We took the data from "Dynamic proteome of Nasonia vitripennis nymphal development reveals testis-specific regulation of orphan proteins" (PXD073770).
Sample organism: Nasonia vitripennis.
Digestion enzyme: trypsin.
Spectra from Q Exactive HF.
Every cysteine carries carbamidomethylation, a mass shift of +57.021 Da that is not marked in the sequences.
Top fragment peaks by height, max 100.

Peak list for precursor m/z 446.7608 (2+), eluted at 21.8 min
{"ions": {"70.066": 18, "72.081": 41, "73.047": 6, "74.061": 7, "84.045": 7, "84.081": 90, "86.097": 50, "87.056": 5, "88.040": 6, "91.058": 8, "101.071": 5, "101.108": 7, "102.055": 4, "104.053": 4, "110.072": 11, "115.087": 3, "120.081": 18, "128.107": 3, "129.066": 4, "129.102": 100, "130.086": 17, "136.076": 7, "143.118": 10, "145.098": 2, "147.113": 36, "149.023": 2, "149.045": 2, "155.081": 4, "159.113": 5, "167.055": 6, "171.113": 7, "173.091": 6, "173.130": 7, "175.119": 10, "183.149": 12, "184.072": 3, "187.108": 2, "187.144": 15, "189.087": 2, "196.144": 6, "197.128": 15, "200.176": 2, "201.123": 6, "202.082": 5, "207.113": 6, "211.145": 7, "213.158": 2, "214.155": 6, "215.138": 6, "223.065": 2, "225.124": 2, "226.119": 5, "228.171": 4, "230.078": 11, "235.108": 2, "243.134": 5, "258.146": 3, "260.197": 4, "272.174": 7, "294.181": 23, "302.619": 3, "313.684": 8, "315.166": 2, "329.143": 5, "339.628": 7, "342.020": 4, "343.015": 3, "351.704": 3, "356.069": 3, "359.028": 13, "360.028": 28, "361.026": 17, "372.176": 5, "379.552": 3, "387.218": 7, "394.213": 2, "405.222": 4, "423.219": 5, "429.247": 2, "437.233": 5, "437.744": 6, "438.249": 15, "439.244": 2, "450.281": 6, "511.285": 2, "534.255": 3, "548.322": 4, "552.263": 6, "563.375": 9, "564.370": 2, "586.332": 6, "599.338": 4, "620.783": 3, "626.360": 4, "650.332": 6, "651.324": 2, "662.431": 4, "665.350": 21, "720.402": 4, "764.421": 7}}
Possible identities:
- KVIEEFK (0.99)
Calculated monoisotopic mass: 891.5066 Da
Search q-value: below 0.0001
Precursor neutral mass: 891.507 Da
Stretches of unproven order: none
Ion assignments:
147.113: y1
294.181: y2
423.219: y3
552.263: y4
665.350: y5
764.421: y6
228.171: b2
599.338: b5
129.102: y1-H2O
130.086: y1-NH3
534.255: y4-H2O
211.145: b2-NH3
101.108: a1
200.176: a2
438.249: prec-NH3^2
372.176: internal-IEE
72.081: Imm-V
84.045: Imm-E-H2O
84.081: Imm-K-NH3
86.097: Imm-L/I
102.055: Imm-E
120.081: Imm-F